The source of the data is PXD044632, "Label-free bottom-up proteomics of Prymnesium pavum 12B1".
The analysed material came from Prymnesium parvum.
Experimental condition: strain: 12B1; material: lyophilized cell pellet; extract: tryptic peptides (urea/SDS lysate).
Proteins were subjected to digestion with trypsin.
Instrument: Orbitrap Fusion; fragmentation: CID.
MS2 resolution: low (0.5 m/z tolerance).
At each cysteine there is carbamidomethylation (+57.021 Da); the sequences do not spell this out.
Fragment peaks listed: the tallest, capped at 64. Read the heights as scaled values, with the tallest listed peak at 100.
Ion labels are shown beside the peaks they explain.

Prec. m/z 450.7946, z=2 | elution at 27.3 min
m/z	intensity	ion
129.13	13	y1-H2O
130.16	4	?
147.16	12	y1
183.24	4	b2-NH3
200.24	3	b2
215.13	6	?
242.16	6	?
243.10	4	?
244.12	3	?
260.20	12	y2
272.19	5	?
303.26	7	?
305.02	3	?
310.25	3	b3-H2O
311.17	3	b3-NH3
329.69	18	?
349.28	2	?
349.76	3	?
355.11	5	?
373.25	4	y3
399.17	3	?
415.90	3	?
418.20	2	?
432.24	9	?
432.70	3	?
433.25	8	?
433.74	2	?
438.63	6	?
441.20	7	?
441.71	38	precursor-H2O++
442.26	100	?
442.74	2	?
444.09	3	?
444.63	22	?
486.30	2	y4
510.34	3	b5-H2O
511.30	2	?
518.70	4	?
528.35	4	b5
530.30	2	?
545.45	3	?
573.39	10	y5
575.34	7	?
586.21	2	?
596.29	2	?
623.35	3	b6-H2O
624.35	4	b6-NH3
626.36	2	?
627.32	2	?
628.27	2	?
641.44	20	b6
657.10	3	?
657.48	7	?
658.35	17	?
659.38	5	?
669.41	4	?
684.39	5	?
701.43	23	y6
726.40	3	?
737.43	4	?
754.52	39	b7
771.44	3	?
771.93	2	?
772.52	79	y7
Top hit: KAQSLLLK [near certain, 99%]
Modified residues: none
Elemental formula: C41H77N11O11
Mass error: -6.4 ppm
Explained intensity: 47%
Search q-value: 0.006
Residues whose order the peaks leave open: none